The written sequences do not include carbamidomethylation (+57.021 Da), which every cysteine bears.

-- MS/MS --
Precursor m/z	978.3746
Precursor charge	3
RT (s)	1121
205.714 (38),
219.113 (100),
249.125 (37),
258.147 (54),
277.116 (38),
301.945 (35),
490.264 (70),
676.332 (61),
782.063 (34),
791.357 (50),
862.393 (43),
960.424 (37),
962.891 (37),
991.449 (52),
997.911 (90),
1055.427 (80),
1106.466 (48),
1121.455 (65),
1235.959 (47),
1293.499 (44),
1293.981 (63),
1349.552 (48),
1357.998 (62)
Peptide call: AFEDDDMDADNTEDDKDEADDASQQK
Match confidence: highly likely, 90%
Also possible: none in contention
Modifications: none
Matched intensity: 65%
Bonds covered: 11 of 25
Order not fixed by the main ion series: A1-F2, D5-M7, A9-K16, D21-A22, S23-K26
Annotated peaks: b2 (219.113), y18^2+ (997.911), y19^2+ (1055.427), y4 (490.264), y24^2+ (1357.998), y6 (676.332), y2-NH3 (258.147), y9 (991.449), y7 (791.357), y10 (1106.466), y22^2+ (1235.959), y23^2+ (1293.499), y8 (862.393)

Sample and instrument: Sample details: organism: Plasmodium falciparum; strain: NF54; extract: streptavidin pull-down of biotinylated proteins; method: nanoLC-MS/MS Orbitrap Exploris 480 DDA positive mode. Proteins were digested with trypsin. The technique used to fragment the peptides was HCD.